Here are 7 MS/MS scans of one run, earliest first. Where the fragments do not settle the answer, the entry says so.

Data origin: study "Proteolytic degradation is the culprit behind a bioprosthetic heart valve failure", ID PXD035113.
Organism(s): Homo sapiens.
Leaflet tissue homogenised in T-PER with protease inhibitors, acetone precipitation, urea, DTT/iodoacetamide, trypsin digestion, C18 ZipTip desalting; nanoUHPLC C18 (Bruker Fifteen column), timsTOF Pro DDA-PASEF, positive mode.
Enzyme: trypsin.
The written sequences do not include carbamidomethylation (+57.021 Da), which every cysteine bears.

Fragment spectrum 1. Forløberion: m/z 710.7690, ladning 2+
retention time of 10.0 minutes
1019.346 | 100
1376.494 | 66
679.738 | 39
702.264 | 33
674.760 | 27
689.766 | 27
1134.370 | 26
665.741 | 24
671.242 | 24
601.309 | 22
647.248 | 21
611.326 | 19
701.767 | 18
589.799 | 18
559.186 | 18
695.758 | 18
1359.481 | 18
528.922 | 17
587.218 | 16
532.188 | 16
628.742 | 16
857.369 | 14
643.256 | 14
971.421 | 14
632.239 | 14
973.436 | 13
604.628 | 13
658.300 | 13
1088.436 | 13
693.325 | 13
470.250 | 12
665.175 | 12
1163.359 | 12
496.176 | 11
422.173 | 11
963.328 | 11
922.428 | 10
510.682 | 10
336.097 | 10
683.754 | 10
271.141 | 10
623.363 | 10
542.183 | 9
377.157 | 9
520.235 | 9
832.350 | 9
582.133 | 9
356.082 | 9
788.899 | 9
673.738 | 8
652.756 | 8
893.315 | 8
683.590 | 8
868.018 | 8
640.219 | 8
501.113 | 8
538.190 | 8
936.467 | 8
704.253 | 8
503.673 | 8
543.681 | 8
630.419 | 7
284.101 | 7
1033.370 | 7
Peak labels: no assignments
Leading candidate: none found
Neutral mass: 1419.523 Da

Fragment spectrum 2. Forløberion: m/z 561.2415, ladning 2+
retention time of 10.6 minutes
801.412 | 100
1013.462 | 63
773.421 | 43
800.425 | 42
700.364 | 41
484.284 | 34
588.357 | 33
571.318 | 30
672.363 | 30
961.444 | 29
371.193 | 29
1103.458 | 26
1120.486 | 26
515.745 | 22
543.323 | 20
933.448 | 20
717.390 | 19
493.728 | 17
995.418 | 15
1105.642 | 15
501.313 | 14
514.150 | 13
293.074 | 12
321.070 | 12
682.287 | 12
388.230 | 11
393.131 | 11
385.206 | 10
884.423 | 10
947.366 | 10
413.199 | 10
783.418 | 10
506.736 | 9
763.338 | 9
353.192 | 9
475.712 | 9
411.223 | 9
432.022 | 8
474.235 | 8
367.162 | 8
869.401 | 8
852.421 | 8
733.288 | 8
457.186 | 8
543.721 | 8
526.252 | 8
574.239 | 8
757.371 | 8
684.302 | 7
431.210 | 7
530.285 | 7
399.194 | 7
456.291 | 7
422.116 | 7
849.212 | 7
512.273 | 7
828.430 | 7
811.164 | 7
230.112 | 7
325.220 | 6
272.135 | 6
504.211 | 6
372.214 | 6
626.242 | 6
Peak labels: no assignments
Leading candidate: no confident match
Neutral mass: 1120.468 Da

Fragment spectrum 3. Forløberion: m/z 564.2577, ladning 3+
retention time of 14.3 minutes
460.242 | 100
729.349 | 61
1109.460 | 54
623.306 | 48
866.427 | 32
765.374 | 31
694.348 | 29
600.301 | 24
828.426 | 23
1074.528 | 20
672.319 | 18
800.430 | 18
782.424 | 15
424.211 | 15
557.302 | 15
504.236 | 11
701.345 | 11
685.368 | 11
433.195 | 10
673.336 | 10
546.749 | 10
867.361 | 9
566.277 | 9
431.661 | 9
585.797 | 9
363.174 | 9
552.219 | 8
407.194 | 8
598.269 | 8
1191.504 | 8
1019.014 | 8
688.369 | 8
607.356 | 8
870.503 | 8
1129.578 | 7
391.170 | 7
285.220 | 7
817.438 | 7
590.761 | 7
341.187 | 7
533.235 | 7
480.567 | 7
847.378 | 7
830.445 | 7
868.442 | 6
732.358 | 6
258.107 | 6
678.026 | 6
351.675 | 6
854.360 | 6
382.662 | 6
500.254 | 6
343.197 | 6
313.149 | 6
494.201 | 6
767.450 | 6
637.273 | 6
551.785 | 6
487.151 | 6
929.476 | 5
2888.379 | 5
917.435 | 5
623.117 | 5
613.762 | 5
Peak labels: no assignments
Leading candidate: no peptide assigned
Neutral mass: 1689.751 Da

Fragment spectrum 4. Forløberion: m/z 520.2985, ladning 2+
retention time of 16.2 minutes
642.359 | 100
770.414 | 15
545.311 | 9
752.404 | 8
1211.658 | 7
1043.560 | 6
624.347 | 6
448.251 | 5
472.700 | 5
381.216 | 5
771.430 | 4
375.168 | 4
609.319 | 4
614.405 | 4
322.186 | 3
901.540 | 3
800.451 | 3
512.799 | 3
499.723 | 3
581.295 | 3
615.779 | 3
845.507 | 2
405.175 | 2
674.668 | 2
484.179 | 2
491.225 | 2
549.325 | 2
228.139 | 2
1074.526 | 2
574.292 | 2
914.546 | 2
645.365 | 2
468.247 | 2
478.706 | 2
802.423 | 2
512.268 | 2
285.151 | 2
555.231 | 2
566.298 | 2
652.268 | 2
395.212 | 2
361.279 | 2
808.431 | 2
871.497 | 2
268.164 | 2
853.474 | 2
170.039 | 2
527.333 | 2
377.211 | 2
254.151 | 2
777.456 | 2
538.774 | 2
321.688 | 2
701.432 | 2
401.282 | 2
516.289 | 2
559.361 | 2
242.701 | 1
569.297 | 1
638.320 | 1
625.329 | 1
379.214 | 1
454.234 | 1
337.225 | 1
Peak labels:
y5	545.311
y6	642.359
y6 2+	321.688
b8	752.404
y6-H2O	624.347
y6-NH3	625.329
y7-NH3 2+	377.211
b4-NH3	381.216
int. PGEAI	468.247
Leading candidate: TAPKPGEAIR
ID confidence: favoured
Neutral mass: 1038.582 Da

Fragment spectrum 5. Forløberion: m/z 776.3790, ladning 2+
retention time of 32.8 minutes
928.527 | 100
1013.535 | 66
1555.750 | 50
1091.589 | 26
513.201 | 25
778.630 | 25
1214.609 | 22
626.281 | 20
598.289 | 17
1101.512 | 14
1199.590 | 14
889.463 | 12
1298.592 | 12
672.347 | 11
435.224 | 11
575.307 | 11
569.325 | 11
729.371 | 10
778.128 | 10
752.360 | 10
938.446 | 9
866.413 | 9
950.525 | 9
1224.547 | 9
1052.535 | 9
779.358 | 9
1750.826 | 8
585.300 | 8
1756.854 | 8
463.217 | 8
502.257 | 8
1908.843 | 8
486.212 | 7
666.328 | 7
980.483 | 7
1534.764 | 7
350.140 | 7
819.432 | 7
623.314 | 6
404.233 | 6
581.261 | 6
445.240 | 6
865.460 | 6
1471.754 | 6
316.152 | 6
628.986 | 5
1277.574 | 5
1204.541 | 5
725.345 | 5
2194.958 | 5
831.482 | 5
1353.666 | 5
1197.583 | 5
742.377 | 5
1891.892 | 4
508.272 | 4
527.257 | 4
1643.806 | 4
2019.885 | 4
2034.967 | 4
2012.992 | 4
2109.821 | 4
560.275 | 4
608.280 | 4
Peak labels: no assignments
Leading candidate: no peptide assigned
Neutral mass: 1550.743 Da

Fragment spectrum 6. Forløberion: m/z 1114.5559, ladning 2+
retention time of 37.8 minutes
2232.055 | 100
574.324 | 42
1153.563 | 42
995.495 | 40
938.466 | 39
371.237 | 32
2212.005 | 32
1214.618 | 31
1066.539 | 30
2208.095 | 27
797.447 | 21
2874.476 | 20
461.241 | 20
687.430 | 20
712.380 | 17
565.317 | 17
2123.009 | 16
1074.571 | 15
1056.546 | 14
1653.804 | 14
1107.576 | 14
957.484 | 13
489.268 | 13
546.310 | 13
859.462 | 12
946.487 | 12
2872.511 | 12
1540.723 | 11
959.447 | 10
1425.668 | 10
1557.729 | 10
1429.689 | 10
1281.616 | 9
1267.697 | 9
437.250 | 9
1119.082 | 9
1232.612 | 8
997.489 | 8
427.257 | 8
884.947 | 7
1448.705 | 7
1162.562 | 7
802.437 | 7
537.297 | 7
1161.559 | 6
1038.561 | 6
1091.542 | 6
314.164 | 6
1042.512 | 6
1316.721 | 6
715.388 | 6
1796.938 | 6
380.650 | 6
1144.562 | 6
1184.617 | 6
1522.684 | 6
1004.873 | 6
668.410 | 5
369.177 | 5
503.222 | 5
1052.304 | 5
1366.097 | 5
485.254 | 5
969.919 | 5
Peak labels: no assignments
Leading candidate: unknown
Neutral mass: 2227.097 Da
Seems to contain ions of: DVVFLIDGSQSAGPEFQYVR (2+), giving y3 437.250, b4 461.241, b5 574.324, y5 712.380, b7 802.437, b8 859.462, b9 946.487, y8 995.495, y9 1066.539, y10 1153.563, b12 1232.612, y11 1281.616, y13 1425.668

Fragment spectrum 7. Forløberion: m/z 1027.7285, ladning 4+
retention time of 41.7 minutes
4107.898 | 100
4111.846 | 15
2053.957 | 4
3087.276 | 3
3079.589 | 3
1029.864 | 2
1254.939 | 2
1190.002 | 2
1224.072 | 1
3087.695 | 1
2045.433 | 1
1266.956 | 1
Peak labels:
precursor	4107.898
Leading candidate: SPQETYDVYCYVDHLDGDVFHLTVPSKFTFEEAAK
ID confidence: uncertain
Neutral mass: 4106.885 Da